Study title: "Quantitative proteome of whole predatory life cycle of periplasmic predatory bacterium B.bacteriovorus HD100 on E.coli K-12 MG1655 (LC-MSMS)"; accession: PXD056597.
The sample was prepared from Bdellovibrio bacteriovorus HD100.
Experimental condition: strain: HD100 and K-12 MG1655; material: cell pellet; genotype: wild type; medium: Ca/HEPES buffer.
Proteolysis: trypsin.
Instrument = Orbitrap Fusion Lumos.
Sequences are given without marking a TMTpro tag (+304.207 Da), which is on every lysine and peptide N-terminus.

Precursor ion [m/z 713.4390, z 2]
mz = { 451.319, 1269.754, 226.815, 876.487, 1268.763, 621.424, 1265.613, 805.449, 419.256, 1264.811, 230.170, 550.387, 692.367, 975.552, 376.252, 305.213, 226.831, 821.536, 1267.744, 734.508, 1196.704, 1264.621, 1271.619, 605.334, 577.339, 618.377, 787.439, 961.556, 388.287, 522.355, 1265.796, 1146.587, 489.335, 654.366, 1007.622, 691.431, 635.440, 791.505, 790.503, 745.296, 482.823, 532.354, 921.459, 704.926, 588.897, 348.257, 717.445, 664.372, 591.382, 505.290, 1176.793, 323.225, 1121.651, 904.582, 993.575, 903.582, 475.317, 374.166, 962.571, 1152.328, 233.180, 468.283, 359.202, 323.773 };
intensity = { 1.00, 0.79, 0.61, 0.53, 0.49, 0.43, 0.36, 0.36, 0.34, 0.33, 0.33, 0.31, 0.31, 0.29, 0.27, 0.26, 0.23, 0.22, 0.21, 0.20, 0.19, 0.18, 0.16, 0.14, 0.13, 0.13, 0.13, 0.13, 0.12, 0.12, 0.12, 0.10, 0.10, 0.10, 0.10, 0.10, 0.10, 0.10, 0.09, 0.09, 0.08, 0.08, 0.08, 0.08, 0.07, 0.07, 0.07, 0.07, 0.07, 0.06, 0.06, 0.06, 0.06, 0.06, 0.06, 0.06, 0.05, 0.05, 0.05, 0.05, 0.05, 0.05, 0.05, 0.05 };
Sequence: NWSLAVK
Confidence in the match: near certain
Elemental formula: C54[13C]14H110N12[15N]4O16
Intensity explained: 41%
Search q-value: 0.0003
Protein match: Chromosome partitioning protein parA (parA, Q6MND2)
Taxon: Bdellovibrio bacteriovorus
Measured neutral mass: 1424.863 Da
Peak labels: y1 = 451.319, b5 = 876.487, y3 = 621.424, b4 = 805.449, b1 = 419.256, y2 = 550.387, b3 = 692.367, b6 = 975.552, intact tag = 305.213, y5 = 821.536, y4 = 734.508, b2 = 605.334, a2 = 577.339, b4-H2O = 787.439, y6 = 1007.622, prec-NH3++ = 704.926, a3 = 664.372